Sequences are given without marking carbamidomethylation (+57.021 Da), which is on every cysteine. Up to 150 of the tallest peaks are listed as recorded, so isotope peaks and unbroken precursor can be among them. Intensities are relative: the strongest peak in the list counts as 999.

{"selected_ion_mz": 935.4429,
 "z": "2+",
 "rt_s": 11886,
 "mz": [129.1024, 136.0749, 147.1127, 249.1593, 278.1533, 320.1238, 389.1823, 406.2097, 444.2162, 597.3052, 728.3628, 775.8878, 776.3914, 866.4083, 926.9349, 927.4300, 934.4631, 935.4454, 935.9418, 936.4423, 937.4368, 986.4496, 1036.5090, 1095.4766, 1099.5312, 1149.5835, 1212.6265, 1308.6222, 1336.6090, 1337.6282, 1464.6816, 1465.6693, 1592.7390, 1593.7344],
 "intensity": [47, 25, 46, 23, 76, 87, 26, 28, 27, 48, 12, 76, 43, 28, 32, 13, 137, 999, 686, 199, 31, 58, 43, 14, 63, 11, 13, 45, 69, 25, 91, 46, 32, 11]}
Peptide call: GFDLEDFRDQLQQMK (confidence 99%)
Modified residues: none
Chemical formula: C81H124N22O27S
Calculated monoisotopic mass: 1868.8727 Da
Precursor error: -0.8 ppm
Cleavages seen: 8 of 14
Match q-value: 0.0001
Source protein: Signal recognition particle protein (ffh, Q88MV7)
Position in protein: 328-342
Protein's organism: Pseudomonas putida
Neutral mass: 1868.871 Da
Residues the ladder does not order: G1-D3, L4-E5, F7-D9, Q10-L11
Marked peaks: p^2 at 935.4454, p^2 13C at 935.9418, p^2 13C2 at 936.4423, b(12) at 1464.6816, b(3) at 320.1238, y(12)^2 at 775.8878, y(2) at 278.1533, b(11) at 1336.6090, y(9)^2 at 597.3052, y(1)-18 at 129.1024, y(1) at 147.1127, y(10) at 1308.6222, y(12)^2 13C at 776.3914, b(13) at 1592.7390, p-17^2 at 926.9349, y(3) at 406.2097, y(3)-17 at 389.1823, b(9) at 1095.4766, p-17^2 13C at 927.4300, b(13) 13C at 1593.7344

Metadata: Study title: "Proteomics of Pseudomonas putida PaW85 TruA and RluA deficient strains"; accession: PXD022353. Sample: Pseudomonas putida KT2440. Protein digestion was performed with trypsin. The instrument was LTQ Orbitrap XL.